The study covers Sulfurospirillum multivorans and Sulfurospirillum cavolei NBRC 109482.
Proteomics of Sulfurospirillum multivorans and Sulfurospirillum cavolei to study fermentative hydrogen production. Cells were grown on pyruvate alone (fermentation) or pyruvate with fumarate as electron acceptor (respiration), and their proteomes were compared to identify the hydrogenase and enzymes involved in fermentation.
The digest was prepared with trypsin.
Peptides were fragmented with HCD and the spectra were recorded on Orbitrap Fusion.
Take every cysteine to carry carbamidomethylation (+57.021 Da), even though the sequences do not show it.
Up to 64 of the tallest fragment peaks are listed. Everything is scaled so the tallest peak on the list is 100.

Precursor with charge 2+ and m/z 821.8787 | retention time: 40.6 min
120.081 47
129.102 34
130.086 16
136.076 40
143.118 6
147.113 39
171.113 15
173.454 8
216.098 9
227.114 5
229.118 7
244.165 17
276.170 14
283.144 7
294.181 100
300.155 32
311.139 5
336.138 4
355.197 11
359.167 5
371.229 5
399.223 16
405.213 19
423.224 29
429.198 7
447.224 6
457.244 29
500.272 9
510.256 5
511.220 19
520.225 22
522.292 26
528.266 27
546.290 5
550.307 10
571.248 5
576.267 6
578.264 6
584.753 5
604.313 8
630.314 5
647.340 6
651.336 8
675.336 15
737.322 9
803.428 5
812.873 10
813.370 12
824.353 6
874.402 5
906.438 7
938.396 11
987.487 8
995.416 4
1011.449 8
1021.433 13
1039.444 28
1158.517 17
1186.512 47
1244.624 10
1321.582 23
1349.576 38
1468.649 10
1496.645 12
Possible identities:
  SRDNTYSNTFYFK, 99%
Molecular formula: C74H103N19O24
Calculated monoisotopic mass: 1641.7423 Da
Mass error: +0.3 ppm
Backbone bonds with an ion: 8 of 12
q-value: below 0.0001
Source protein: Periplasmic protein (SMUL_2012, A0AA86AP94)
Residues: 88-100
Residues the ladder does not order: S1-D3, N4-Y6
Marked peaks: Imm-F (120.081); y1-H2O+ (129.102); y1-NH3+ (130.086); Imm-Y (136.076); y1+ (147.113); int. NT (216.098); b2-NH3+ (227.114); y2-H2O+ (276.170); int. FY-CO (283.144); y2+ (294.181); int. FY (311.139); b3+ (359.167); y3+ (457.244); b9-H2O++ (511.220); b9++ (520.225); b10-H2O++ (584.753); y4+ (604.313); b6+ (737.322); parent-H2O++ (812.873); parent-NH3++ (813.370); b7+ (824.353); y7+ (906.438); b8+ (938.396); a9+ (1011.449); b9-H2O+ (1021.433); b9+ (1039.444); a10+ (1158.517); b10+ (1186.512); a11+ (1321.582); b11+ (1349.576); a12+ (1468.649); b12+ (1496.645)